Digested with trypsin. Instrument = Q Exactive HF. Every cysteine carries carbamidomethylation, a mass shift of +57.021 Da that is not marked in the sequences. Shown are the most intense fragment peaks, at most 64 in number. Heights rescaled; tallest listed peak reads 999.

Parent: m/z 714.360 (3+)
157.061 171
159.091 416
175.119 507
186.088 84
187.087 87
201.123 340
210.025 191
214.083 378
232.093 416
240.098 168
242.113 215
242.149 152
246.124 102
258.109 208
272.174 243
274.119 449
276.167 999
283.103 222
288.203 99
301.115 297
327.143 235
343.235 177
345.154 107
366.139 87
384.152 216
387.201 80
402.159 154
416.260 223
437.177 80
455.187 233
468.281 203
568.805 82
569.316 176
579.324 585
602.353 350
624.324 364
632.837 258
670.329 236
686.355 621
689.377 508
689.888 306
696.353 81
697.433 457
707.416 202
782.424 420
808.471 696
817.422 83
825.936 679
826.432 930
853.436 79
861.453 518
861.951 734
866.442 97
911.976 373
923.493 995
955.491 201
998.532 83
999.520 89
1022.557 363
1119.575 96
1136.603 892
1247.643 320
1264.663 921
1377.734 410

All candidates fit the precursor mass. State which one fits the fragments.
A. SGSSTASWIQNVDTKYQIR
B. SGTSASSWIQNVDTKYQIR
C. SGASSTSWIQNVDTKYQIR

Best fit: A
In terms of matched b and y ions, the counts are 19 for A, 16 for B and 16 for C.

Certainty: 99%
Explained peaks: 159.091: immonium W, 175.119: y1, 214.083: b3-H2O, 232.093: b3, 242.149: IQ internal, 246.124: SW-CO internal, 274.119: SW internal, 288.203: y2, 301.115: b4-H2O, 327.143: ASW-H2O internal, 345.154: ASW internal, 387.201: SWI internal, 402.159: b5-H2O, 416.260: y3, 568.805: y9²⁺, 579.324: y4, 624.324: y10-NH3²⁺, 632.837: y10²⁺, 689.377: y11²⁺, 707.416: y5, 782.424: y12²⁺, 808.471: y6, 817.422: y13-NH3²⁺, 825.936: y13²⁺, 826.432: y13²⁺ 13C, 861.453: y14²⁺, 861.951: y14²⁺ 13C, 911.976: y15²⁺, 923.493: y7, 955.491: y16²⁺, 1022.557: y8, 1119.575: y9-NH3, 1136.603: y9, 1247.643: y10-NH3, 1264.663: y10